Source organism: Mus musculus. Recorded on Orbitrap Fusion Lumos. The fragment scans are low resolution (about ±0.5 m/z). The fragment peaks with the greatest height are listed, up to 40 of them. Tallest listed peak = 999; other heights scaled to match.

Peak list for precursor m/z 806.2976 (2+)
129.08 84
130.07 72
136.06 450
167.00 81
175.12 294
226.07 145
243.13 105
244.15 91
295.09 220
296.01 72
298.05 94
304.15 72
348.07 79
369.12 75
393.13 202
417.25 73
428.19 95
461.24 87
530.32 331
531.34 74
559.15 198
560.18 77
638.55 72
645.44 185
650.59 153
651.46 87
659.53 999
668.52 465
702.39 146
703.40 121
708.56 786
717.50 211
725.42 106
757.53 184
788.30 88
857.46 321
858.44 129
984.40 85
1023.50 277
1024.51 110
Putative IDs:
#1 S[Phospho]RS[Phospho]PS[Phospho]PDDILER | confident, 99%
Chemical formula: C56H97N18O31P3
Calculated monoisotopic mass: 1610.5780 Da
Error: +1.6 ppm
Matched intensity: 31%
Bond coverage: 6 of 11
Protein's organism: Mus musculus
Order taken from the database: S1-S5, P6-D7
Annotated peaks: y1 = 175.12 | b2-H3PO4 = 226.07 | y2 = 304.15 | b3-H3PO4 = 393.13 | y3 = 417.25 | y4 = 530.32 | y4 isotope = 531.34 | y5 = 645.44 | p-H3PO4 2+ = 757.53 | y7 = 857.46 | y7 isotope = 858.44 | b8-H3PO4 = 984.40 | y9-H3PO4 = 1023.50